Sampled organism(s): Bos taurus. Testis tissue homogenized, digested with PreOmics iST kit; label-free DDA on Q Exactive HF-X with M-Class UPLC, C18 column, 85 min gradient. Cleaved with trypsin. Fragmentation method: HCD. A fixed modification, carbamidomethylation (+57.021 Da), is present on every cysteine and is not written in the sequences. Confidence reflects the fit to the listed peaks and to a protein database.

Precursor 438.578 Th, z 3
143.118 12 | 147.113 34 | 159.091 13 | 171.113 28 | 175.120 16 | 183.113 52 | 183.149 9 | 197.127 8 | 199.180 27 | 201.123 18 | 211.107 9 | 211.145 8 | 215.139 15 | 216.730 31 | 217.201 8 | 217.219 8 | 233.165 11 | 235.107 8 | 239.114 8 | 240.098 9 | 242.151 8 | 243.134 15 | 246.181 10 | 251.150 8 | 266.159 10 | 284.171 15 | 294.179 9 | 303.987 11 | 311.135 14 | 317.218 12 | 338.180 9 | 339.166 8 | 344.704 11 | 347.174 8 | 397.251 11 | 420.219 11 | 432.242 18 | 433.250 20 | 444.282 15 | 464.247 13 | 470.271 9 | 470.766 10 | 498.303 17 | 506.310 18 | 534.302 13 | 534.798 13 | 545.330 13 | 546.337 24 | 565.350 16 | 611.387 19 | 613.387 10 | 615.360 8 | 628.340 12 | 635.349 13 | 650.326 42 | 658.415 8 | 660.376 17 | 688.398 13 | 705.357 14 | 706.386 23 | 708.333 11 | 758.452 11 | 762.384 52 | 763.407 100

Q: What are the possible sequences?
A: EVQQAFLTLHK (prob. 0.99)

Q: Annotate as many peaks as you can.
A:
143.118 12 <?> | 147.113 34 <y1> | 159.091 13 <?> | 171.113 28 <?> | 175.120 16 <?> | 183.113 52 <?> | 183.149 9 <?> | 197.127 8 <?> | 199.180 27 <?> | 201.123 18 <a2> | 211.107 9 <b2-H2O> | 211.145 8 <?> | 215.139 15 <?> | 216.730 31 <?> | 217.201 8 <?> | 217.219 8 <?> | 233.165 11 <?> | 235.107 8 <?> | 239.114 8 <?> | 240.098 9 <?> | 242.151 8 <?> | 243.134 15 <?> | 246.181 10 <?> | 251.150 8 <?> | 266.159 10 <y2-H2O> | 284.171 15 <y2> | 294.179 9 <?> | 303.987 11 <?> | 311.135 14 <?> | 317.218 12 <?> | 338.180 9 <?> | 339.166 8 <b3-H2O> | 344.704 11 <?> | 347.174 8 <?> | 397.251 11 <y3> | 420.219 11 <?> | 432.242 18 <?> | 433.250 20 <?> | 444.282 15 <?> | 464.247 13 <?> | 470.271 9 <y8-H2O 2+> | 470.766 10 <y8-NH3 2+> | 498.303 17 <y4> | 506.310 18 <?> | 534.302 13 <y9-H2O 2+> | 534.798 13 <y9-NH3 2+> | 545.330 13 <?> | 546.337 24 <?> | 565.350 16 <?> | 611.387 19 <y5> | 613.387 10 <?> | 615.360 8 <?> | 628.340 12 <?> | 635.349 13 <?> | 650.326 42 <?> | 658.415 8 <?> | 660.376 17 <?> | 688.398 13 <?> | 705.357 14 <?> | 706.386 23 <?> | 708.333 11 <?> | 758.452 11 <y6> | 762.384 52 <?> | 763.407 100 <?>
Looks chimeric with: IGAEFLAR [z=2] - b2 171.113, y1 175.120, b3 242.151, y4 506.310, y5 635.349, y6 706.386, y7 763.407